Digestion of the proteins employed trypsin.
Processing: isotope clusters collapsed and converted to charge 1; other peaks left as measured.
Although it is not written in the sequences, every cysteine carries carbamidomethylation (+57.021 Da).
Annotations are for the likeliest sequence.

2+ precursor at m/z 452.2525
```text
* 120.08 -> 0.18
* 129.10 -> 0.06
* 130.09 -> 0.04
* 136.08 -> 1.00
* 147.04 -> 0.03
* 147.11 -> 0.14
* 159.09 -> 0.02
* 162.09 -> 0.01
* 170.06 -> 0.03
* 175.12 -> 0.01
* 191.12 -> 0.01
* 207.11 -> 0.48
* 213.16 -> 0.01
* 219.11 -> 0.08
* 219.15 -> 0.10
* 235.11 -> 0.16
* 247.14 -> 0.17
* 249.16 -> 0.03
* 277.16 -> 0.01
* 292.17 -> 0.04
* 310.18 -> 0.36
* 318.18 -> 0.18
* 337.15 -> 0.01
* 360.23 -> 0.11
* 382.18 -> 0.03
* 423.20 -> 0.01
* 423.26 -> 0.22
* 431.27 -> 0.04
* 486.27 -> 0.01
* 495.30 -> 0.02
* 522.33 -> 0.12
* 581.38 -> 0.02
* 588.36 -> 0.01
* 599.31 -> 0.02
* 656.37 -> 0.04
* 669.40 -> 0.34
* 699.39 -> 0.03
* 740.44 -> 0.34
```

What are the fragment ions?
- 147.11: y1
- 310.18: y2
- 423.26: y3
- 522.33: y4
- 669.40: y5
- 740.44: y6
- 235.11: b2
- 382.18: b3
- 129.10: y1-H2O
- 130.09: y1-NH3
- 292.17: y2-H2O
- 207.11: a2
- 191.12: int AF-CO
- 213.16: int VL
- 219.11: int AF
- 219.15: int FV-CO
- 247.14: int FV
- 249.16: int LY-CO
- 277.16: int LY
- 318.18: int AFV
- 360.23: int FVL
- 431.27: int AFVL
- 120.08: F immonium
- 136.08: Y immonium

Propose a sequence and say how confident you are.
YAFVLYK
Estimated confidence: confident, 99%

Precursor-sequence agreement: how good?
The mass error is +0.3 ppm, as the calculated m/z is 452.2524.

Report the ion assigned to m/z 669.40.
The ion y5 accounts for m/z 669.40: the last 5 residues (FVLYK), charge 1+.

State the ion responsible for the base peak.
The ion at m/z 136.08 is Y immonium, corresponding to the immonium ion of tyrosine.

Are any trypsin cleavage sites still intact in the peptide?
Zero missed sites.